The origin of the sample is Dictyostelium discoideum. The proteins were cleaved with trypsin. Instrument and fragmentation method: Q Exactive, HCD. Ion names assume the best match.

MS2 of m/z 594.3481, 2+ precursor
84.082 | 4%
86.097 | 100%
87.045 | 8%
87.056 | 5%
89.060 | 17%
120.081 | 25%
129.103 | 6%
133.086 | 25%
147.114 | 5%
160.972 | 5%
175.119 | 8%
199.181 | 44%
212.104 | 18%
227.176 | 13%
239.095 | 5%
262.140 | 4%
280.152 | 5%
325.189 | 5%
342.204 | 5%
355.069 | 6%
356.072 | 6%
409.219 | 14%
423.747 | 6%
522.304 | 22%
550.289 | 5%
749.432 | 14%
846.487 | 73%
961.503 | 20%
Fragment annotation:
| m/z | ion |
|---|---|
| 175.12 | y1 |
| 409.22 | y3 |
| 522.30 | y4 |
| 749.43 | y6 |
| 846.49 | y7 |
| 423.75 | y7^2+ |
| 961.50 | y8 |
| 227.18 | b2 |
| 342.20 | b3 |
| 199.18 | a2 |
| 212.10 | int. PN |
| 325.19 | int. PNI |
| 86.10 | immonium L/I |
| 87.06 | immonium N |
| 120.08 | immonium F |
Top hit: LLDPNIISFR
Probability correct: 99%
Not ruled out: none
Modifications: none | Formula: C55H90N14O15 | Monoisotopic mass: 1186.6710 Da | Error: +8.9 ppm | Intensity explained: 79% | Precursor neutral mass: 1186.682 Da | Order not fixed by the main ion series: N5-I6, S8-F9